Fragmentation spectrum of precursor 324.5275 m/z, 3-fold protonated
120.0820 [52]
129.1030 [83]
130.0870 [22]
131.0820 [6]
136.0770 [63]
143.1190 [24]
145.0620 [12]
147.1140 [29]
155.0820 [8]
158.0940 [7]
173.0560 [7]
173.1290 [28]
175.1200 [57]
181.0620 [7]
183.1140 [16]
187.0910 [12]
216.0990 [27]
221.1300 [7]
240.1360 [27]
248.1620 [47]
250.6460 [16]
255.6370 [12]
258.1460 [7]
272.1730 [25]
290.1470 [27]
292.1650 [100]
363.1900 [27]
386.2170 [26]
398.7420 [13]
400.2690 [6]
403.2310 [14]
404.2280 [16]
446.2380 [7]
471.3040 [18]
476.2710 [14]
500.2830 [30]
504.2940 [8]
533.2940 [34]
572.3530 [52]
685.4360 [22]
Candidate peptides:
  ASQLTAKPR (50%)
  ASQITAKPR (50%)
Mass alone cannot separate the I and L versions.
Neutral mass: 970.561 Da
Fragment assignments for the leading candidate:
| m/z | ion |
|---|---|
| 131.0820 | a2 |
| 158.0940 | y1-NH3 |
| 175.1200 | y1 |
| 272.1730 | y2 |
| 398.7420 | y7-NH3++ |
| 400.2690 | y3 |
| 471.3040 | y4 |
| 572.3530 | y5 |
| 685.4360 | y6 |

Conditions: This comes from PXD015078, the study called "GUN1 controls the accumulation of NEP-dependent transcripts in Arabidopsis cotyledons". The material is from Arabidopsis thaliana. The peptides result from digestion with trypsin. Run on Q Exactive.